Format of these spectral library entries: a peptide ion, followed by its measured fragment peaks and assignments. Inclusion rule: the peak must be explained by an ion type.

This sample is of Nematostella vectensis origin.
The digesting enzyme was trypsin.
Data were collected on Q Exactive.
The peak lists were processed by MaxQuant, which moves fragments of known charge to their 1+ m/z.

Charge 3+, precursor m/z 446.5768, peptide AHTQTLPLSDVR
101.071	2	immonium Q
110.071	16	immonium H
175.119	12	y1+
209.103	14	b2+
274.187	60	y2+
310.151	3	b3+
413.202	3	internal PLSD
438.208	4	b4+
476.247	17	y4+
511.265	2	a5+
521.247	25	b5-H2O+
539.259	19	b5+
589.331	13	y5+
634.333	3	b6-H2O+
652.346	6	b6+
686.383	100	y6+
Chance of being right: 99%

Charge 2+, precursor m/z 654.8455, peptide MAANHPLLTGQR
101.072	1	immonium Q
104.054	2	immonium M
110.073	11	immonium H
158.095	1	y1-NH3+
175.090	4	a2+
175.119	6	y1+
203.085	6	b2+
274.123	3	b3+
323.146	3	internal ANH
360.201	3	y3+
388.163	2	b4+
452.267	3	y8-H2O++
497.228	15	a5+
508.199	2	b5-NH3+
518.292	3	y9++
525.224	16	b5+
574.331	4	y5+
687.415	3	y6+
735.361	1	b7+
767.444	1	y7-NH3+
784.467	70	y7+
921.527	7	y8+
1035.566	2	y9+
1089.577	4	y10-NH3+
1106.608	6	y10+
1177.645	8	y11+
1308.683	100	precursor+
Chance of being right: 99%

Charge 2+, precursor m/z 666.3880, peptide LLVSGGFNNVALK
120.081	18	immonium F
129.102	32	y1-H2O+
130.086	9	y1-NH3+
147.113	19	y1+
159.112	7	internal VS-CO
169.097	2	internal VS-H2O
185.165	9	internal LV-CO
187.108	12	internal VS
199.180	97	a2+
202.082	6	internal SGG
213.160	3	internal LV
227.175	100	b2+
260.196	8	y2+
301.150	4	internal VSGG
326.242	8	b3+
331.234	10	y3+
395.266	1	b4-H2O+
430.300	4	y4+
544.349	3	y5+
544.793	1	y11-NH3++
553.299	1	y11++
658.389	8	y6+
805.451	3	y7+
862.476	11	y8+
919.501	41	y9+
988.523	4	y10-H2O+
989.511	2	y10-NH3+
1006.530	87	y10+
1088.568	2	y11-NH3+
1105.598	47	y11+
Chance of being right: 99%